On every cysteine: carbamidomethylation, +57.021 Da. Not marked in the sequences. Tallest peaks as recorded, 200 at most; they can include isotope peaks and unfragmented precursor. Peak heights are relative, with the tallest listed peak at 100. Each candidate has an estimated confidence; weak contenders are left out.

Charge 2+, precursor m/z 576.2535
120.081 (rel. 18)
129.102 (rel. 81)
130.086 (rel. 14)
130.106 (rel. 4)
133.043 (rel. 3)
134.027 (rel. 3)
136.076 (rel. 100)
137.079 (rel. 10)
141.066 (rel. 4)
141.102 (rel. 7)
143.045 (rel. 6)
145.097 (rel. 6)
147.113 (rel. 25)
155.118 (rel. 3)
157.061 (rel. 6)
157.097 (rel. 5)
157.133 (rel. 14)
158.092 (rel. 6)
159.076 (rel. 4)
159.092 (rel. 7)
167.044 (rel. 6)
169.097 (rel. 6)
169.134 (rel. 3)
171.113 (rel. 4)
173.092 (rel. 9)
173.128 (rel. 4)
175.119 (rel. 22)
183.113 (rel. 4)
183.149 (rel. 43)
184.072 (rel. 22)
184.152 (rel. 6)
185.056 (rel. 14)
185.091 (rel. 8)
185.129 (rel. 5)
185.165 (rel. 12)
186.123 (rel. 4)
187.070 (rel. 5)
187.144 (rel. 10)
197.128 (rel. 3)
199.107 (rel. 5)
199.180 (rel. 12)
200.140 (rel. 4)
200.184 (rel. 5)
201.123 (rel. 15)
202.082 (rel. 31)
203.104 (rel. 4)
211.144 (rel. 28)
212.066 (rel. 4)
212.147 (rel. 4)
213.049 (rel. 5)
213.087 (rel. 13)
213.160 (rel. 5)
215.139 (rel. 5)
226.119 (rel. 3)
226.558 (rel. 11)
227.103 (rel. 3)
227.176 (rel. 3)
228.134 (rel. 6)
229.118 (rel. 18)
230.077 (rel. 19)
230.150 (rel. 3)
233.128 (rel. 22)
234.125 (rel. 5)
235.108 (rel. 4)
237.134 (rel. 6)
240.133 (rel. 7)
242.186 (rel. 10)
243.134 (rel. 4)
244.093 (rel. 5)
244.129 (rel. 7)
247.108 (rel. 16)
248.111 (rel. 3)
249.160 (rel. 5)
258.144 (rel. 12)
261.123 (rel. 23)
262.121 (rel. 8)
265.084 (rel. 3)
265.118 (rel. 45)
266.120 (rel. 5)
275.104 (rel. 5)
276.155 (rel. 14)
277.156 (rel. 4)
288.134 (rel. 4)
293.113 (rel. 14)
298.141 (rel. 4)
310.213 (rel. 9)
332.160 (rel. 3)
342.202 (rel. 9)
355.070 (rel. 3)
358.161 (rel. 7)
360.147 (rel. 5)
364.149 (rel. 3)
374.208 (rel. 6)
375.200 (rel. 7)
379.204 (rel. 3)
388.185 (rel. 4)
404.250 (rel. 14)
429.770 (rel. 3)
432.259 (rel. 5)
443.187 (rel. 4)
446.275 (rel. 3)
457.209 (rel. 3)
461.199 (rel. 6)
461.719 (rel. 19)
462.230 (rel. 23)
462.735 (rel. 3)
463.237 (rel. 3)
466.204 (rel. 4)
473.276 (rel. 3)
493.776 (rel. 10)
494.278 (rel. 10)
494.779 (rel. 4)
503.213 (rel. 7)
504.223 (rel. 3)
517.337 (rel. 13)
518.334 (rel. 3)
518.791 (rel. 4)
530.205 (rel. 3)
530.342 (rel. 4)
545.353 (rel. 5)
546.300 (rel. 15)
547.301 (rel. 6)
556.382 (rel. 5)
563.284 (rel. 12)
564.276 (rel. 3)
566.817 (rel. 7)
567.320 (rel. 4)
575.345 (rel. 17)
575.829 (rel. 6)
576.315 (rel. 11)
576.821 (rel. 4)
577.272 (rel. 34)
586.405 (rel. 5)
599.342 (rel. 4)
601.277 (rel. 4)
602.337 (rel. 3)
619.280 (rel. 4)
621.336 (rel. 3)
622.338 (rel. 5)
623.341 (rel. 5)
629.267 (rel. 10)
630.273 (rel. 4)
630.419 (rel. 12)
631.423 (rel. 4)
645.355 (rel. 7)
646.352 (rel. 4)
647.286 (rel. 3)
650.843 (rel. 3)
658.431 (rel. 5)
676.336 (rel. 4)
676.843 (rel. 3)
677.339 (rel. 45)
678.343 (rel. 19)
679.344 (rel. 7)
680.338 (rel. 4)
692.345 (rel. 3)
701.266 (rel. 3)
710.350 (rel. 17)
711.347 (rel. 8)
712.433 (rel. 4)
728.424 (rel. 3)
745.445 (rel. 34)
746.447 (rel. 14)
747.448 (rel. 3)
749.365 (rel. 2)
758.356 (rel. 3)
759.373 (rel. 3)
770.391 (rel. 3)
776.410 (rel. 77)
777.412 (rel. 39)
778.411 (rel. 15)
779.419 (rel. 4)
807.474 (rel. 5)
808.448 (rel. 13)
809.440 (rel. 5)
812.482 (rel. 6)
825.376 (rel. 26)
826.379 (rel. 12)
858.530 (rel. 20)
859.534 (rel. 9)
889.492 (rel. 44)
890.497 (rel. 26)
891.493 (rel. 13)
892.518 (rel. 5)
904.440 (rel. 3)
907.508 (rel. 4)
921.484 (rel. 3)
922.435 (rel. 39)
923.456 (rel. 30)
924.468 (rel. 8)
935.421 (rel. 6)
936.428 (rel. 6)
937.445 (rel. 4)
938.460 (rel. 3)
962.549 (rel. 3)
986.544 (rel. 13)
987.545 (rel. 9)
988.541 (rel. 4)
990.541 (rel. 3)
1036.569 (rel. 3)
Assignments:
  147.113 y1
  276.155 y2
  462.230 y3
  563.284 y4
  710.350 y5
  825.376 y6
  922.435 y7
  461.719 y7 2+
  230.077 b2
  129.102 y1-H2O
  130.086 y1-NH3
  258.144 y2-H2O
  692.345 y5-H2O
  212.066 b2-H2O
  213.049 b2-NH3
  202.082 a2
  120.081 F immonium
  159.092 W immonium
  130.106 y1-H2O isotope
  277.156 y2 isotope
  463.237 y3 isotope
  711.347 y5 isotope
  826.379 y6 isotope
Peptide: NDPDFTWEK
Probability correct: 0.99
Alternative assignments: -
Modified residues: none
Molecular formula: C52H70N12O18
Error: -0.6 ppm
Backbone bonds with an ion: 7 of 8
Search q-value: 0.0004
Organism: Fervidobacterium pennivorans
Measured neutral mass: 1150.492 Da
Order taken from the database: N1-D2
Looks chimeric with: YPIVMNSVAR/2 at m/z 575.31, with y1 175.119, b2 261.123, b3 374.208, y4 432.259, b4 473.276, y5 546.300, y6 677.339, y7 776.410, y8 889.492, y9 986.544

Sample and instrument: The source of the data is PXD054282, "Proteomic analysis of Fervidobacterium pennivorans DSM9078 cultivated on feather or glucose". Biological source: Fervidobacterium pennivorans DSM 9078. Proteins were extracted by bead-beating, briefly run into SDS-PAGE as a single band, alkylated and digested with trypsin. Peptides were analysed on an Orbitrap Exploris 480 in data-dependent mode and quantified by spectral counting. Cleavage enzyme: trypsin. Mass spectrometer used: Orbitrap Exploris 480.